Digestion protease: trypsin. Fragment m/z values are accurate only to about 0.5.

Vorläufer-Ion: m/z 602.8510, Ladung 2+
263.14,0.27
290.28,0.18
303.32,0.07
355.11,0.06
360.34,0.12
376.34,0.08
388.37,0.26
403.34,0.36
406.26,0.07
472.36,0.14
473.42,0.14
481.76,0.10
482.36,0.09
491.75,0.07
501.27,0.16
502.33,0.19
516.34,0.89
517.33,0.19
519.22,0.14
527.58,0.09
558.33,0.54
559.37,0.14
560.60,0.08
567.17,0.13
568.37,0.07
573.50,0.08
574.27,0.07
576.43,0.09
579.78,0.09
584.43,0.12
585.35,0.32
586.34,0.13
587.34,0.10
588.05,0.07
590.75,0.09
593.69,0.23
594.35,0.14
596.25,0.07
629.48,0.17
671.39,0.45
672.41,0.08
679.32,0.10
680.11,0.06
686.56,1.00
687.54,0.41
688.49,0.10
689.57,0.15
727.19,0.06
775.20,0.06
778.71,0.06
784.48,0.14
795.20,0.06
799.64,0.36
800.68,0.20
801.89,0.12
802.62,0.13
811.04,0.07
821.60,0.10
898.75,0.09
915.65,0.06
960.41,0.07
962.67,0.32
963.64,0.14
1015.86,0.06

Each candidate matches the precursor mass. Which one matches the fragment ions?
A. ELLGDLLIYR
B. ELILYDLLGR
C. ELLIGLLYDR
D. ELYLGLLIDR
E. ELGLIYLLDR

D: ELYLGLLIDR. Count of matched b and y ions: 2 for A, 3 for B, 5 for C, 14 for D and 9 for E.

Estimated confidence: firm, 99%
Marked peaks:
- y6, 686.56
- y4, 516.34
- b5-H2O, 558.33
- b6-H2O, 671.39
- y6 isotope, 687.54
- y3, 403.34
- y7, 799.64
- y8, 962.67
- b3-H2O, 388.37
- y7 isotope, 800.68
- y4 isotope, 517.33
- y2, 290.28
- y5, 629.48
- b4-H2O, 501.27
- b6, 689.57
- b5-H2O isotope, 559.37
- b7-H2O, 784.48
- y8 isotope, 963.64
- b7, 802.62
- b5, 576.43
- b6-H2O isotope, 672.41
- b3, 406.26
- b8, 915.65